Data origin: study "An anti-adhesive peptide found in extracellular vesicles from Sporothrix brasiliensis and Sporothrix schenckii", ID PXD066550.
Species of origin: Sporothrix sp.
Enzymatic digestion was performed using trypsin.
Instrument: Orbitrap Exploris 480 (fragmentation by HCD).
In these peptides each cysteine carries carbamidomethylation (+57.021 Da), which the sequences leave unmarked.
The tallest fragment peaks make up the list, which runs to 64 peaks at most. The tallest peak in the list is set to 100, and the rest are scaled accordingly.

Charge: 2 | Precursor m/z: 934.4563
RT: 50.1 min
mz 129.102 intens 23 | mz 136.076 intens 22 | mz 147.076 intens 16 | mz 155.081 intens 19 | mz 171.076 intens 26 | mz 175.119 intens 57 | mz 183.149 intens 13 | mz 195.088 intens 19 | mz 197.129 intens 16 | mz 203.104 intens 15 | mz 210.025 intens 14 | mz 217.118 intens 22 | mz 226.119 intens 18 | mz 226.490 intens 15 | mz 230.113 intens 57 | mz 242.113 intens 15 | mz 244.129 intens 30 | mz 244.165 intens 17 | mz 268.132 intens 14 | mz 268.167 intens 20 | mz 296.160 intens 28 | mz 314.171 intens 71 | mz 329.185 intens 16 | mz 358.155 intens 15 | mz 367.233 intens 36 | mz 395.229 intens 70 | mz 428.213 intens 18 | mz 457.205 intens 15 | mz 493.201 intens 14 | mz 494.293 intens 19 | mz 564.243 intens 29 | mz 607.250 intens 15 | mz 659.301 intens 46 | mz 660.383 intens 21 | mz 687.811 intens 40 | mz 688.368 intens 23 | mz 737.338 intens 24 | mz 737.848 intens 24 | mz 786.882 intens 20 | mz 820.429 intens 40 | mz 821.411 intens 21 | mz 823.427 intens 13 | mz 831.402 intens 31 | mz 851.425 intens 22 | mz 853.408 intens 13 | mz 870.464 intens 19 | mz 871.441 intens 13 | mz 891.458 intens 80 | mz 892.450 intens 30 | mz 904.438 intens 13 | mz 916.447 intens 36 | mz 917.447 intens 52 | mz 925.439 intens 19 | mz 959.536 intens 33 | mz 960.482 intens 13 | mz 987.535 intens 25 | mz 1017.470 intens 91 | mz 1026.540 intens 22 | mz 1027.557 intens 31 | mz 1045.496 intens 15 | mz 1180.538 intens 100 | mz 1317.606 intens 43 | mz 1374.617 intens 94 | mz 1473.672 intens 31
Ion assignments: y1 +R 175.119, y8 831.402, y10 +GE 1017.470, y11 +Y 1180.538, y12 +H 1317.606, y12++ 659.301, y13 +G 1374.617, y13++ 687.811, y14 +V 1473.672, y14++ 737.338, y15++ +V 786.882, b3 +[Gln->pyro-Glu]-QAI 296.160, b4 +V 395.229, b5 +V 494.293, b7 +GH 688.368, b8 +Y 851.425, a2 155.081, a3 268.167, a4 367.233, a7 660.383, prec-H2O++ 925.439, int GH 195.088, imm. Y 136.076
Candidates, best first:
1. [Gln->pyro-Glu]-QAIVVGHYGENAQASNAR - 0.90
Mods: cyclisation to pyroglutamate on the N-terminus; Chemical formula: C79H122N26O27; Monoisotopic mass: 1866.8973 Da; Precursor error: +0.4 ppm; Matched intensity: 47%; Cleavages seen: 8 of 17; Source protein: Profilin (PFY1, A0ABP0C9F7)